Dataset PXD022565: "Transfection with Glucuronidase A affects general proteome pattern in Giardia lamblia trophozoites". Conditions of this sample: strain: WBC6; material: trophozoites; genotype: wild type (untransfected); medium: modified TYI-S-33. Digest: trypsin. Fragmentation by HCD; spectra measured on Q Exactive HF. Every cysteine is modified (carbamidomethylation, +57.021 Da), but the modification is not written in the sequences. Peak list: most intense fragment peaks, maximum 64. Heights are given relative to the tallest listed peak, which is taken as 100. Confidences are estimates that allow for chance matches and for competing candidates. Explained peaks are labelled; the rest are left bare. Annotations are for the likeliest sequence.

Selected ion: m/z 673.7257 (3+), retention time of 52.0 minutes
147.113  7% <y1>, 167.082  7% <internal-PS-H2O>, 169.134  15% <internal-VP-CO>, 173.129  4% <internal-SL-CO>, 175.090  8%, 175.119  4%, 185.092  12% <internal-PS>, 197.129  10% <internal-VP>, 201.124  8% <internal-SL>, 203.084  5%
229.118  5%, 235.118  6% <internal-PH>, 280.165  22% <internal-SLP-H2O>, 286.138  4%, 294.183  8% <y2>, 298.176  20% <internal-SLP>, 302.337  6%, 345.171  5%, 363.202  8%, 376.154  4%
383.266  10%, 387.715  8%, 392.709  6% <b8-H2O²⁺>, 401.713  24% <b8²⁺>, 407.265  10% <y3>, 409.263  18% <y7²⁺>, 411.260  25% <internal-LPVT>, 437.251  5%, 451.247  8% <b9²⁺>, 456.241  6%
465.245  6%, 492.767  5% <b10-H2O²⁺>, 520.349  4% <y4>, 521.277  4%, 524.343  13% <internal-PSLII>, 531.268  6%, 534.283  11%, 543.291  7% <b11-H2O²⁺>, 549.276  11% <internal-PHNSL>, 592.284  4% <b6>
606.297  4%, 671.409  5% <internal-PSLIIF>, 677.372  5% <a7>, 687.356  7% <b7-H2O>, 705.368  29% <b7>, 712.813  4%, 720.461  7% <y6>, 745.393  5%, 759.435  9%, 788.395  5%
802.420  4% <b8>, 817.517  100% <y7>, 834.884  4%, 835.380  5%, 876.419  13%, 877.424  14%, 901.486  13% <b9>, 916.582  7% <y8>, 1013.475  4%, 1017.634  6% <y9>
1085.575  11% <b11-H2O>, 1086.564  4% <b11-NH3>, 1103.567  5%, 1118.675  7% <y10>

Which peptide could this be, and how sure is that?
1) GVPHNSLPVTTVPSLIIFK, firm, 99%

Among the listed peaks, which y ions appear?
y1, y2, y3, y4, y6, y7, y8, y9 and y10.

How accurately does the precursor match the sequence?
Against the calculated m/z of 673.7261, the error is -0.6 ppm.

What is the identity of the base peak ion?
The signal at m/z 817.517 corresponds to y7, namely the last 7 residues (PSLIIFK), charge 1+.